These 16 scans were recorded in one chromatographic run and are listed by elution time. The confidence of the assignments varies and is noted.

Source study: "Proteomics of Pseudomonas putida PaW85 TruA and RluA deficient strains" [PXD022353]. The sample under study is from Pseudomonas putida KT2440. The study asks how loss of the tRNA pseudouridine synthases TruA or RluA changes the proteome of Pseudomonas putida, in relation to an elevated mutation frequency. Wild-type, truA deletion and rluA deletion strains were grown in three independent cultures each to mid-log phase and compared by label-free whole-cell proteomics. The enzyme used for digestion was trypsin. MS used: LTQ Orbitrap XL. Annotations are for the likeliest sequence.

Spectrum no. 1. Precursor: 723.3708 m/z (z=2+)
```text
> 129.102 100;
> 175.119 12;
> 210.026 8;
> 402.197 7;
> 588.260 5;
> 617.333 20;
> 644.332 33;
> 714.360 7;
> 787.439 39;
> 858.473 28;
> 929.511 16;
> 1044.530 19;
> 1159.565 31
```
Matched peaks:
ion	m/z
y1 +R	175.119
y5	617.333
y7 +GL	787.439
y8 +A	858.473
y9 +A	929.511
y10 +D	1044.530
y11 +D	1159.565
y12^2+ +K	644.332
b4	402.197
b6 +DA	588.260
precursor-H2O^2+	714.360
Peptide matches:
- SAKDDAAGLQISNR (0.99)
Precursor error: +0.0 ppm; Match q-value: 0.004; Stretches of unproven order: S1-A2, G8-L9, Q10-N13

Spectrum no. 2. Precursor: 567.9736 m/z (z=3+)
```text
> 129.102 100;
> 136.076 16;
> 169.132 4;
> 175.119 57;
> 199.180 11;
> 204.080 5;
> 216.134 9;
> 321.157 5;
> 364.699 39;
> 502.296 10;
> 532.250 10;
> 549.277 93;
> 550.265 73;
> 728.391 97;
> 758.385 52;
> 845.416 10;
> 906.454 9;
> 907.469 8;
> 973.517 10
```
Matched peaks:
ion	m/z
y1 +R	175.119
y4 +VLD	502.296
y6 +PE	728.391
y6^2+	364.699
b6	758.385
b7 +S	845.416
b8 +K	973.517
SK internal	216.134
Peptide matches:
- IRMEIDSKPEVLDR isolated at M+1 (0.90)
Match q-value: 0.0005; Stretches of unproven order: I1-D6, P9-E10, V11-D13

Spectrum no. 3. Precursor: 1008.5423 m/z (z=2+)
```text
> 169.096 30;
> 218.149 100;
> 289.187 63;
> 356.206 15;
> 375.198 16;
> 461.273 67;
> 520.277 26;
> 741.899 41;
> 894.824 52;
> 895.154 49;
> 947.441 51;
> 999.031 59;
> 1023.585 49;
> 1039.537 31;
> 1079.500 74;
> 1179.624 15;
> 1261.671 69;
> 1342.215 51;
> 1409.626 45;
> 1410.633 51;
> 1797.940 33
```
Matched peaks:
ion	m/z
y2 +AK	218.149
y3 +A	289.187
y5 +TA	461.273
b4	356.206
b10	1023.585
b15^2+	741.899
precursor-NH3^2+	999.031
Peptide matches:
- GRAAPLNMVITETGAATAAAK isolated at M+2 (0.90)
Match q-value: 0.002; Stretches of unproven order: G1-A4, P5-I10, T11-A15, T17-A18, A20-K21

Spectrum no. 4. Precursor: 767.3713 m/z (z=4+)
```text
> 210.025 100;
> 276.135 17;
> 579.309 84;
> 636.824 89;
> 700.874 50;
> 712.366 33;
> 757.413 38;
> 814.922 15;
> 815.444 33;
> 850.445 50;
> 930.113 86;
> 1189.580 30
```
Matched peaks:
ion	m/z
y10^2+	579.309
y11^2+ +D	636.824
y12^2+ +K	700.874
y13^2+ +L	757.413
y14^2+ +D	814.922
y15^2+ +A	850.445
y23^3+	930.113
b2 +FQ	276.135
Peptide matches:
- FQFEREGYFC(+57.02)ADLKDSQPGRPVFNR isolated at M+3 (0.65)
- FQFEREGYFC(+57.02)ADLKDSRPGQPVFNR isolated at M+3 (0.25)
Another sequence also explains some of the peaks.

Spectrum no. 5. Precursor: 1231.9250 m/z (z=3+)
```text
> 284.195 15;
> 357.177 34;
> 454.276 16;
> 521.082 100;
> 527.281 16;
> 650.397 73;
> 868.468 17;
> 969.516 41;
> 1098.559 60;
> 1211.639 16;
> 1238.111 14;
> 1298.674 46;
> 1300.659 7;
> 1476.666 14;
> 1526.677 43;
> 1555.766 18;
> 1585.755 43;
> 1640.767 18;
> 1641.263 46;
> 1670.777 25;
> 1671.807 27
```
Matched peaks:
ion	m/z
y4	454.276
y6 +PV	650.397
y8 +SM	868.468
y9 +T	969.516
y10 +E	1098.559
y11 +I	1211.639
y12 +S	1298.674
y14 +EQ	1555.766
b3 +AVL	284.195
b5 +QD	527.281
LQD internal	357.177
Peptide matches:
- AVLQDLTC(+57.02)DSDGKIN(+0.98)QYVDEQSIETSMPVHAVK isolated at M+2 (0.50)
- AVLQDLTC(+57.02)DSDGKINQYVDEQSIETSMPVHAVK isolated at M+3 (0.20)
- AVLQDLTC(+57.02)DSDGKINQ(+0.98)YVDEQSIETSMPVHAVK isolated at M+2 (0.15)
Deamidation and a 13C precursor both add about 1 Da.

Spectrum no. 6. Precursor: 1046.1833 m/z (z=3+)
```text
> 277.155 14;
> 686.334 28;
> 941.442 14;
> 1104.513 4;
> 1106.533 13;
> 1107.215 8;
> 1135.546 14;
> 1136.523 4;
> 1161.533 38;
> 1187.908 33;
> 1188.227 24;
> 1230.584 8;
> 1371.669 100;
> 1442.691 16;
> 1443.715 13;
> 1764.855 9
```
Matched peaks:
ion	m/z
y7	941.442
y8 +Y	1104.513
y9 +G	1161.533
y11 +PI	1371.669
y11^2+	686.334
y12 +A	1442.691
b14	1443.715
b17 +SYA	1764.855
Peptide matches:
- KLSEVLQSDASVGESYAPIGYYENFNVR isolated at M+1 (0.60)

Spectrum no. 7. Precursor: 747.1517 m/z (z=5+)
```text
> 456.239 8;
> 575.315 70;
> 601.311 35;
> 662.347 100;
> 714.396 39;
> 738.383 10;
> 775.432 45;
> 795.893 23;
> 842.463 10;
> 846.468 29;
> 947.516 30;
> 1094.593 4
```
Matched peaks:
ion	m/z
y5	575.315
y6 +S	662.347
y7 +L	775.432
y8 +A	846.468
y9 +T	947.516
y10 +F	1094.593
b5	601.311
b6 +L	714.396
b7 +Q	842.463
b8-H2O^2+	456.239
Peptide matches:
- MRELALQSANGSNSDDDRASMQQEFTALSGELTR isolated at M+3 (0.70)
- MRELALQSAN(+0.98)GSNSDDDRASMQQEFTALSGELTR isolated at M+2 (0.15)
Deamidation and a 13C precursor both add about 1 Da.

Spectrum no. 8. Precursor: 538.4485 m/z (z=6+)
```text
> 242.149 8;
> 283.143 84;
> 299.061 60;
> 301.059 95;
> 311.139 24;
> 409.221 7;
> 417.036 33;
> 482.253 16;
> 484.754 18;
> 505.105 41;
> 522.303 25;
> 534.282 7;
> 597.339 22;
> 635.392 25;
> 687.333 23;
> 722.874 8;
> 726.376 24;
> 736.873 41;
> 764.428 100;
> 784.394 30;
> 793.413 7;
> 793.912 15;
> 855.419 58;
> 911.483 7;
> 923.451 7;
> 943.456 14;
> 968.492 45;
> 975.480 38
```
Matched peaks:
ion	m/z
y5	597.339
y6 +E	726.376
y7 +E	855.419
y8 +L	968.492
y8^2+	484.754
y9^2+ +V	534.282
b12^2+	687.333
b13^2+ +V	736.873
b14^2+ +L	793.413
GAL internal	242.149
b14^2+ M+1	793.912
Peptide matches:
- ASRPWDKGRDGFVLSDGAGALVLEELEHAK isolated at M+2 (0.90)
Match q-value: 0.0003; Stretches of unproven order: A1-F12, S15-L21, L26-K30

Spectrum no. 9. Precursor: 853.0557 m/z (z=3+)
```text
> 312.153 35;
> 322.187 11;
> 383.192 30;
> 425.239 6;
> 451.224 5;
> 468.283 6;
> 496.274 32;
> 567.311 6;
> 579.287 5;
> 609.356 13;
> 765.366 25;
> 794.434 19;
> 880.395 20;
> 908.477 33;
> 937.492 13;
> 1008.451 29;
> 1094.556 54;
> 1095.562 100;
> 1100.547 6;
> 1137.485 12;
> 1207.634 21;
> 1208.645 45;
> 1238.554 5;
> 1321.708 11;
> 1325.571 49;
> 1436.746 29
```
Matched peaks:
ion	m/z
y2 +FR	322.187
y3 +E	451.224
y4 +Q	579.287
y5 +W	765.366
y5^2+	383.192
y6 +D	880.395
y7 +Q	1008.451
y8 +E	1137.485
y9 +T	1238.554
y10 +S	1325.571
b8	937.492
b9 +Y	1100.547
Peptide matches:
- QHPSILFNYMSTEQDWQEFR isolated at M+1 (0.98)
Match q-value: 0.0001; Stretches of unproven order: Q1-N8, F19-R20

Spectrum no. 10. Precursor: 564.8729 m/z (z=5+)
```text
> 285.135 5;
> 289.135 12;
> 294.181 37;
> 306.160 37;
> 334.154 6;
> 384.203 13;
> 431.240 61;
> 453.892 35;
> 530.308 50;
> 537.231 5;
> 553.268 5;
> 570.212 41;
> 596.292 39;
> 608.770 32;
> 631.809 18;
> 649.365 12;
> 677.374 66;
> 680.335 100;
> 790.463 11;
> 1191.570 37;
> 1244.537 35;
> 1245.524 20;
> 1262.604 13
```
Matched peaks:
ion	m/z
y2 +FK	294.181
y3 +H	431.240
y4 +V	530.308
y5 +F	677.374
y6 +L	790.463
y11	1191.570
y11^2+	596.292
y12 +A	1262.604
y12^2+	631.809
y13^2+ +P	680.335
y13^3+	453.892
b2 +WF	334.154
b10	1244.537
a2	306.160
HF internal	285.135
FVH internal	384.203
Peptide matches:
- WFNDEKGYGFITPAGGGDDLFVHFK isolated at M+3 (0.85)
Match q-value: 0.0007; Stretches of unproven order: W1-F2, N3-F10, I11-T12, G15-D19, F24-K25

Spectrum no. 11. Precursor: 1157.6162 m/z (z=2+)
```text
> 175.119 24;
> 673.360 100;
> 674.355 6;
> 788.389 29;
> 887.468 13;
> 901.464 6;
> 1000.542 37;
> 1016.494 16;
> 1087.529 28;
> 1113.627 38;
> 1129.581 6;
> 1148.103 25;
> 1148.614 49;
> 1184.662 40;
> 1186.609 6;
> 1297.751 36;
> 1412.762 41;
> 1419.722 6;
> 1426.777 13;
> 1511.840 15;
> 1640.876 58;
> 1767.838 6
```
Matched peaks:
ion	m/z
y1 +R	175.119
y7	788.389
y8 +V	887.468
y9 +L	1000.542
y10 +L	1113.627
y11 +A	1184.662
y12 +L	1297.751
y13 +D	1412.762
y14 +V	1511.840
b7	673.360
b9 +EV	901.464
b10 +D	1016.494
b11 +L	1129.581
b14 +ALL	1426.777
b16 +VD	1640.876
precursor-H2O^2+	1148.103
precursor-NH3^2+	1148.614
Peptide matches:
- KVGTTGEEVDLALLVDGLQAER isolated at M+1 (0.98)
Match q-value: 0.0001; Stretches of unproven order: K1-E7, G17-E21

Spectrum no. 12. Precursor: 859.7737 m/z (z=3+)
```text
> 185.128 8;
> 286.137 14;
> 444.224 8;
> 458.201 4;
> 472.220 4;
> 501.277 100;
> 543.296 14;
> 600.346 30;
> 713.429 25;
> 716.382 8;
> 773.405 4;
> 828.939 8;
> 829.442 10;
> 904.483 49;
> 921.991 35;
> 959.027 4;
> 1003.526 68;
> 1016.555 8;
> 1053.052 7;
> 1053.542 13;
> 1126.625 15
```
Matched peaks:
ion	m/z
y5	501.277
y6 +V	600.346
y7 +L	713.429
y11	1126.625
y15^2+	828.939
y17^2+ +SV	921.991
y18^2+ +Y	1003.526
y19^2+ +V	1053.052
b3 +LGD	286.137
b4 +W	472.220
a4	444.224
GDWV internal	458.201
y15^2+ M+1	829.442
Peptide matches:
- LGDWVYSVLC(+57.02)EKGDQLLVPAGTR isolated at M+1 (0.90)
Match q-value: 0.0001; Stretches of unproven order: L1-D3, S7-V8, L9-K12, G13-L16, P19-R23

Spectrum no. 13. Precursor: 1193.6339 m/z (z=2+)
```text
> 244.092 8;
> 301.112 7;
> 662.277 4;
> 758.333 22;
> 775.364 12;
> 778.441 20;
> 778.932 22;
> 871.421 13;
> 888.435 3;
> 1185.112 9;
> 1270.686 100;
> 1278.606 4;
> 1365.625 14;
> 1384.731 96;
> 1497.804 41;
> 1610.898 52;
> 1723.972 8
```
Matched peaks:
ion	m/z
y12	1270.686
y13 +N	1384.731
y14 +I	1497.804
y15 +L	1610.898
y16 +I	1723.972
b2 +NE	244.092
b3 +G	301.112
b6 +VDF	662.277
b7 +I	775.364
b8 +L	888.435
b7-NH3	758.333
b8-NH3	871.421
Peptide matches:
- NEGVDFILINPAAFTHTSVALR isolated at M+1 (0.90)
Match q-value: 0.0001; Stretches of unproven order: N1-E2, V4-F6, P11-R22

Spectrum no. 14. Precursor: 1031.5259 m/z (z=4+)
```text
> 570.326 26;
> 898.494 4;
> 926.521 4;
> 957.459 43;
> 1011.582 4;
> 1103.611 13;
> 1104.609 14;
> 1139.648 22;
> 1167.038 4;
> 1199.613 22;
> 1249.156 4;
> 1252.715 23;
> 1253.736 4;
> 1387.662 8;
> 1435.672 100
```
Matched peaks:
ion	m/z
y27^2+	1435.672
y27^3+	957.459
b8	898.494
b9 +L	1011.582
b10 +Q	1139.648
b10^2+	570.326
b11 +I	1252.715
Peptide matches:
- LQQKVEATLQIPGGEVVANAEHEDMYAAIDALADKLDR isolated at M+1 (0.60)

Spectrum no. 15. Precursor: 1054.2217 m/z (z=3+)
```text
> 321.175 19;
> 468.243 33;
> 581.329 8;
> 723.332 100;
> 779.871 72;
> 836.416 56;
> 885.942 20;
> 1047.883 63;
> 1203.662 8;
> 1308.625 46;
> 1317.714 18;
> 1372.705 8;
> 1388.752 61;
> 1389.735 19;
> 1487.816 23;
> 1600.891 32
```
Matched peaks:
ion	m/z
y3 +SSK	321.175
y4 +F	468.243
y5 +L	581.329
y11	1203.662
y12 +N	1317.714
y13 +A	1388.752
y14 +V	1487.816
y15 +L	1600.891
b13^2+	723.332
b14^2+ +L	779.871
b15^2+ +L	836.416
b16^2+ +V	885.942
precursor-NH3^3+	1047.883
Peptide matches:
- SATGVKDEDYIEHLLVANSHATLLLFSSK isolated at M+2 (0.90)
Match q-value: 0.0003; Stretches of unproven order: S1-H13, S19-L24, S27-K29

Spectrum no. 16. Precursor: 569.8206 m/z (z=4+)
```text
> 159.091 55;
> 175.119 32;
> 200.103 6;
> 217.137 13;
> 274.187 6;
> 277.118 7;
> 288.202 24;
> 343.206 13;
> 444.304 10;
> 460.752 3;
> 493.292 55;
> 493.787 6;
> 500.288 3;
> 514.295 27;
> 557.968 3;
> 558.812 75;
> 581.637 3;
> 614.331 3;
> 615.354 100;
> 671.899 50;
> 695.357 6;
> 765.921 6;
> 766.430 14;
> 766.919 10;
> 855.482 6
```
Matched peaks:
ion	m/z
y1 +R	175.119
y2 +L	288.202
y3 +R	444.304
y8^2+	493.292
y9^2+ +M	558.812
y10^2+ +L	615.354
y11^2+ +L	671.899
y13^2+ +GM	765.921
y13^2+ M+1	766.430
Peptide matches:
- TNKVISTGMLLMLAEIDRLR isolated at M+2 (0.50)
- TN(+0.98)KVISTGMLLMLAEIDRLR isolated at M+1 (0.40)
Deamidation and a 13C precursor both add about 1 Da.